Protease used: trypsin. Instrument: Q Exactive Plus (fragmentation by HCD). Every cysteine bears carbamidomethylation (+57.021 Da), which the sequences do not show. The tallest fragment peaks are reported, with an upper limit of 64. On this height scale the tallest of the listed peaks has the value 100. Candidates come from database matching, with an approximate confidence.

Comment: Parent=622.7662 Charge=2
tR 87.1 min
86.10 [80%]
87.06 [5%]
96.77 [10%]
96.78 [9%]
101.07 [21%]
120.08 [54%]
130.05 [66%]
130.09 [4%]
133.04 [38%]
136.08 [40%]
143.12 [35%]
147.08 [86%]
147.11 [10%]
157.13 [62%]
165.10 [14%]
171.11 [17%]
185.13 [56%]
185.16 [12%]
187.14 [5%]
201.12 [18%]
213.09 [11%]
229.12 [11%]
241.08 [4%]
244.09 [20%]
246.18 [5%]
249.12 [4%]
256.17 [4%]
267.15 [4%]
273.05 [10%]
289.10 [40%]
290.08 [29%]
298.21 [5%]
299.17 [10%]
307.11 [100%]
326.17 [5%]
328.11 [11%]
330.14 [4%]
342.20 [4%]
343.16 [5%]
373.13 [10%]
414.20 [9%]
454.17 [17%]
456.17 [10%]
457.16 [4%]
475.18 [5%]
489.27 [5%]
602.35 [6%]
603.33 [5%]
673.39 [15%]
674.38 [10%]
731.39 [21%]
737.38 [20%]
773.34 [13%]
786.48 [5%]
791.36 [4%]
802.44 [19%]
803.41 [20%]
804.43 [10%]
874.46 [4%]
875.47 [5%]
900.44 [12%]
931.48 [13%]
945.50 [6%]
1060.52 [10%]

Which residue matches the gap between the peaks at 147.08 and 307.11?
The distance between the peaks is 160.03, which fits the residue mass of cysteine (C) with carbamidomethylation, 160.03.

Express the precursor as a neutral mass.
Taking the proton mass 1.00728 off the m/z and then multiplying by 2 gives 1243.518 Da.

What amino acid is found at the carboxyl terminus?
Glutamine, i.e. Q.

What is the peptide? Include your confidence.
AVQDETFFCQ [99%]

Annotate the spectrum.
101.07 Q immonium, 120.08 F immonium, 130.05 y1-NH3, 133.04 C(cam) immonium, 143.12 a2, 147.08 y1, 171.11 b2, 289.10 y2-H2O, 290.08 y2-NH3, 299.17 b3, 307.11 y2, 343.16 int VQD, 373.13 int QDE, 414.20 b4, 454.17 y3, 773.34 b7-H2O, 791.36 b7

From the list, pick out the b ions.
b2, b3, b4 and b7.

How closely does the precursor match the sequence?
Taking 622.7662 as the calculated m/z, the error equals -0.1 ppm.

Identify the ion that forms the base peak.
The m/z 307.11 peak is y2, meaning the last 2 residues (CQ), charge 1+.

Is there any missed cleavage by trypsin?
There are none.